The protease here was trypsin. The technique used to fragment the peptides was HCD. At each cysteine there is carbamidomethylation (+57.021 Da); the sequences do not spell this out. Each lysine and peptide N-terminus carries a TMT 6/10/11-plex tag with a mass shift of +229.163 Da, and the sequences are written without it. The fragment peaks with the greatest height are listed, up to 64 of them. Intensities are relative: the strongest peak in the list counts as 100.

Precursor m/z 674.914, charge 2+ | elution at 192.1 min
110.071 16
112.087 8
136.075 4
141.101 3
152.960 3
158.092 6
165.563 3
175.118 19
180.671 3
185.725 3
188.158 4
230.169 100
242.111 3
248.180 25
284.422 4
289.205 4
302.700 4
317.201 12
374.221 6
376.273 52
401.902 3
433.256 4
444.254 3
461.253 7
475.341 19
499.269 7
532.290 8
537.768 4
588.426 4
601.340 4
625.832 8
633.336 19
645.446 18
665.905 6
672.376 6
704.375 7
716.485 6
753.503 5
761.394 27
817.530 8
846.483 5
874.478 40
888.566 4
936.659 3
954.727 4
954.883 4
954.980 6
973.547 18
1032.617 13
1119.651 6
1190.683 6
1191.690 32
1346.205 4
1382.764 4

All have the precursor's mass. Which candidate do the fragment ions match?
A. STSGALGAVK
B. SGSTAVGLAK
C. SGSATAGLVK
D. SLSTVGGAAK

Answer C: SGSATAGLVK. Per candidate, the matched b and y ions number 8 for A, 9 for B, 17 for C and 4 for D.

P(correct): 99%
Marked peaks: 376.27 is y1, 475.34 is y2, 588.43 is y3, 645.45 is y4, 716.49 is y5, 817.53 is y6, 888.57 is y7, 1032.62 is y9, 317.20 is b1, 374.22 is b2, 461.25 is b3, 532.29 is b4, 633.34 is b5, 704.38 is b6, 761.39 is b7, 874.48 is b8, 973.55 is b9, 289.21 is a1, 433.26 is a3, 846.48 is a8, 665.91 is parent-H2O(2+), 230.17 is whole tag